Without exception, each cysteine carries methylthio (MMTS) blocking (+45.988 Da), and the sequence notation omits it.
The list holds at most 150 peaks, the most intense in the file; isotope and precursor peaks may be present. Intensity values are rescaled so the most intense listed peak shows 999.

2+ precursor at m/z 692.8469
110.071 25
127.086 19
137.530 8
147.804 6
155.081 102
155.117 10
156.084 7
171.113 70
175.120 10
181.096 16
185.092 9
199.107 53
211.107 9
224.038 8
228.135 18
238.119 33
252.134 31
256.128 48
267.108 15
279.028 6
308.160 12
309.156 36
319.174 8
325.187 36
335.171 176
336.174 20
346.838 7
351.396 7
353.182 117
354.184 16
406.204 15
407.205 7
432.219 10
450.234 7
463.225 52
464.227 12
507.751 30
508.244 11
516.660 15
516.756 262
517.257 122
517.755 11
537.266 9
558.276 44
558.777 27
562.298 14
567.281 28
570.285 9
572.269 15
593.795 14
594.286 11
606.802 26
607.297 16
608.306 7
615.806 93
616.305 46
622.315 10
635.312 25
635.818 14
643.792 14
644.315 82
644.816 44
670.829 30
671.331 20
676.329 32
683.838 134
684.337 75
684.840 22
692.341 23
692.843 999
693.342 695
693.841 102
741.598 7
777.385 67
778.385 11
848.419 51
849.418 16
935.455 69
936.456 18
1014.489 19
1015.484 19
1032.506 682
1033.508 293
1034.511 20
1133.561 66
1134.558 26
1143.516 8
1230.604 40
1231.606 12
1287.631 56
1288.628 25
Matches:
1. PGPTPSATNVGSSGR: firm, 99%
Chemical formula: C56H93N19O22
Monoisotopic mass: 1383.6743 Da
Precursor mass error: +3.6 ppm
Protein: Protein transport protein Sec61 subunit beta (Sec61b, F7F271)
Organism: Rattus norvegicus
Stretches of unproven order: S13-G14
Ions assigned:
* 692.843 = prec++
* 693.342 = prec++ M+1
* 1032.506 = y11+
* 1033.508 = y11+ M+1
* 516.756 = y11++
* 335.171 = b4-H2O+
* 683.838 = prec-H2O++
* 517.257 = y11++ M+1
* 353.182 = b4+
* 155.081 = b2+
* 693.841 = prec++ M+2
* 615.806 = y13++
* 644.315 = y14++
* 684.337 = prec-H2O++ M+1
* 171.113 = int PT-CO
* 935.455 = y10+
* 777.385 = y8+
* 1133.561 = y12+
* 1287.631 = y14+
* 199.107 = int PT
* 463.225 = y5+
* 848.419 = y9+
* 256.128 = int GPT
* 616.305 = y13++ M+1
* 644.816 = y14++ M+1
* 558.276 = y12-H2O++
* 1230.604 = y13+
* 325.187 = a4+
* 238.119 = int GPT-H2O
* 676.329 = y7+
* 252.134 = b3+
* 507.751 = y11-H2O++
* 567.281 = y12++
* 558.777 = y12-H2O++ M+1
* 1134.558 = y12+ M+1
* 606.802 = y13-H2O++
* 1288.628 = y14+ M+1
* 635.312 = y14-H2O++
* 684.840 = prec-H2O++ M+2
* 336.174 = b4-H2O+ M+1
* 1034.511 = y11+ M+2
* 127.086 = a2+
* 1014.489 = y11-H2O+
* 1015.484 = y11-H2O+ M+1
* 936.456 = y10+ M+1
* 181.096 = int PT-H2O
* 354.184 = b4+ M+1
* 849.418 = y9+ M+1
* 406.204 = y4+
* 562.298 = y6+
* 635.818 = y14-H2O++ M+1
* 1231.606 = y13+ M+1
* 464.227 = y5+ M+1
* 778.385 = y8+ M+1
* 517.755 = y11++ M+2
* 508.244 = y11-NH3++
* 175.120 = y1+
* 432.219 = b5-H2O+
* 570.285 = int PSATNV
* 537.266 = b6+
* 185.092 = int PS
* 319.174 = y3+
* 407.205 = y4+ M+1
* 450.234 = b5+
* 156.084 = b2+ M+1

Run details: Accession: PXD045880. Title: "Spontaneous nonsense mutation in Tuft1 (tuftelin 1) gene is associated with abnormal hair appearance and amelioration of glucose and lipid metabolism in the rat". The sample analysed here came from Rattus norvegicus. Liver powder solubilised in 1% SDS, reduced with TCEP, alkylated with MMTS, SP4 cleanup, Lys-C/trypsin digestion, C18 desalting; 50 cm C18 nanoLC, 120 min gradient, Orbitrap Exploris 480 DDA with FAIMS (-40/-60 V). Sample conditions: strain: BXH6 recombinant inbred; material: liver; genotype: Tuft1 nonsense mutant. The proteins had been digested by trypsin. Instrument: Orbitrap Exploris 480, HCD.